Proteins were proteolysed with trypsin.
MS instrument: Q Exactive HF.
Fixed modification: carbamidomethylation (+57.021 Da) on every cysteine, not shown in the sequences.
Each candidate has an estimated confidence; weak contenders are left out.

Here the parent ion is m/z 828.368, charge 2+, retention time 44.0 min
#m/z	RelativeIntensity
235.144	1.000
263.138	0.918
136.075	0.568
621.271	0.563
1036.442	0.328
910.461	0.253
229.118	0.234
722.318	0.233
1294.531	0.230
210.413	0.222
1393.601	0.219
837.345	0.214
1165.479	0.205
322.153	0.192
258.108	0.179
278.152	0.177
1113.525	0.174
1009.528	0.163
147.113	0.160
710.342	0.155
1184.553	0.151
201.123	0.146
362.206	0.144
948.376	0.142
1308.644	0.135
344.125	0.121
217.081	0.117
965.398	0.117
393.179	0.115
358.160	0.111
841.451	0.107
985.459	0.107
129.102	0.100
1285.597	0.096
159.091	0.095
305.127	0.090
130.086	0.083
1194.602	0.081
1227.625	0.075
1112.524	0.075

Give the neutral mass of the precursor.
1654.721 Da, which is the difference m/z − 1.00728 multiplied by 2.

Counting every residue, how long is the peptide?
14 residues long.

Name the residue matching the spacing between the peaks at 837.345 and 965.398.
The residue matching the gap of 128.053 is glutamine (Q), residue mass 128.059.

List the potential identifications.
- YVVEEAQDTPMDMK	99%

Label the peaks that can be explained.
mz,ion
235.144,a2
263.138,b2
136.075,immonium Y
621.271,y5
1036.442,y9
229.118,internal VE
722.318,y6
1294.531,y11
1393.601,y12
837.345,y7
1165.479,y10
278.152,y2
147.113,y1
201.123,internal VE-28
362.206,b3
948.376,y8-17
344.125,internal PMD
217.081,internal DT
965.398,y8
393.179,y3
358.160,internal VEE
129.102,y1-18
130.086,y1-17

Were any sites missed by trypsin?
Zero.